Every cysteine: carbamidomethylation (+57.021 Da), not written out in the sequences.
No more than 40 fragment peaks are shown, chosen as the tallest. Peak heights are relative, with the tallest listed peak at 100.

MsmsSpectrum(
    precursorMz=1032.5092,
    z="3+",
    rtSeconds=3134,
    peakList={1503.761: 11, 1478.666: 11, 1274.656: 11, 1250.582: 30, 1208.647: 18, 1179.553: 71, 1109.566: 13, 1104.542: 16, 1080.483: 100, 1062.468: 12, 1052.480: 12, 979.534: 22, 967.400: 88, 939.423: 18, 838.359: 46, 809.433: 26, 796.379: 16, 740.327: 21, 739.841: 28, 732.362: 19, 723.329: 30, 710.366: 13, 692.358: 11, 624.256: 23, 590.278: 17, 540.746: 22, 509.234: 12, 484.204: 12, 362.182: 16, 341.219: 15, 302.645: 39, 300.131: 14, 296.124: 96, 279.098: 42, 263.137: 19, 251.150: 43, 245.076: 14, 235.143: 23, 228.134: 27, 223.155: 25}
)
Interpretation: HLEEDVDELVANNITQGLGAMLHSLVYN selected as M+1
Assignment confidence: probable
Mods: none
Formula: C134H212N36O46S
Calculated monoisotopic mass: 3093.5077 Da
Bond coverage: 15 of 27
Source protein: 26S proteasome non-ATPase regulatory subunit 14 (EmuJ_001166800, A0A068XTY8)
Location: 286-313
Organism: Echinococcus multilocularis
Residues whose order the peaks leave open: H1-L2, T15-Q16, G17-L18, G19-L22, H23-V26, Y27-N28
Fragment ions: 296.12 is y(2); 732.36 is y(6); 1104.54 is y(10); 1274.66 is y(12); 1503.76 is y(14); 251.15 is b(2); 509.23 is b(4); 624.26 is b(5); 723.33 is b(6); 838.36 is b(7); 967.40 is b(8); 484.20 is b(8)++; 1080.48 is b(9); 540.75 is b(9)++; 1179.55 is b(10); 590.28 is b(10)++; 1250.58 is b(11); 1478.67 is b(13); 739.84 is b(13)++; 796.38 is b(14)++; 279.10 is y(2)-NH3; 362.18 is b(3)-H2O; 1062.47 is b(9)-H2O; 223.16 is a(2); 228.13 is int(NI); 235.14 is int(VY-CO); 245.08 is int(ED); 263.14 is int(VY); 300.13 is int(ANN)

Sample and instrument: Taxonomy: Echinococcus multilocularis. Experimental condition: material: metacestode vesicle tissue; method: nanoLC C18, Q Exactive, data-dependent label-free. Protein digestion was performed with trypsin. Ions fragmented via HCD.